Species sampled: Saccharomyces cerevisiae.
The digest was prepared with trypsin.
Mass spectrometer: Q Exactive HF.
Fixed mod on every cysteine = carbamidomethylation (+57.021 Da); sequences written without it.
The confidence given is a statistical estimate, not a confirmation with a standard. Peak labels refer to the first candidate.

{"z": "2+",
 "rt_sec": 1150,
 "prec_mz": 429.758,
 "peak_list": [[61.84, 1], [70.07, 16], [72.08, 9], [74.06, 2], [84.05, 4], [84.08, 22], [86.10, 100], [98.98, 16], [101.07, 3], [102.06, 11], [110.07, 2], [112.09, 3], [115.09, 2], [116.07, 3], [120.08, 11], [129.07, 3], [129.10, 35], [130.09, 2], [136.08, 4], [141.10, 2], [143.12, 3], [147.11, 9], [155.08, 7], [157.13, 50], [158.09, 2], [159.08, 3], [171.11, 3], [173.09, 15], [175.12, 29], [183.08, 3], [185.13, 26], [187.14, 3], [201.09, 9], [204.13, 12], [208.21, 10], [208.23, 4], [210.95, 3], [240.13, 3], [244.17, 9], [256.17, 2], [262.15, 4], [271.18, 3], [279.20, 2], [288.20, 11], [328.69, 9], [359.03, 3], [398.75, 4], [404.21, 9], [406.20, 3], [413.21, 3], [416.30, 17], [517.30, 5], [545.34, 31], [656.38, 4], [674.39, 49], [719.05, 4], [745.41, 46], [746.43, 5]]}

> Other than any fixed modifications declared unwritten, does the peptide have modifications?
No, there is none to report.

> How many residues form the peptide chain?
Residue count: 7.

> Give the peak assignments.
175.12	y1 +R
288.20	y2 +I
416.30	y3 +K
545.34	y4 +E
674.39	y5 +E
185.13	b2 +LA
158.09	y1-NH3
271.18	y2-NH3
656.38	y5-H2O
328.69	y5-H2O 2+
157.13	a2
173.09	int. AE-CO
183.08	int. AE-H2O
201.09	int. AE
84.05	imm(E-H2O)
84.08	imm(K-NH3)
86.10	imm(L/I)
102.06	imm(E)
112.09	imm(R-NH3)

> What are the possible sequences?
LAEEKIR (confidence 0.99)

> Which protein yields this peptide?
Large ribosomal subunit protein uL15 (RPL28, P02406), residues 133 to 139.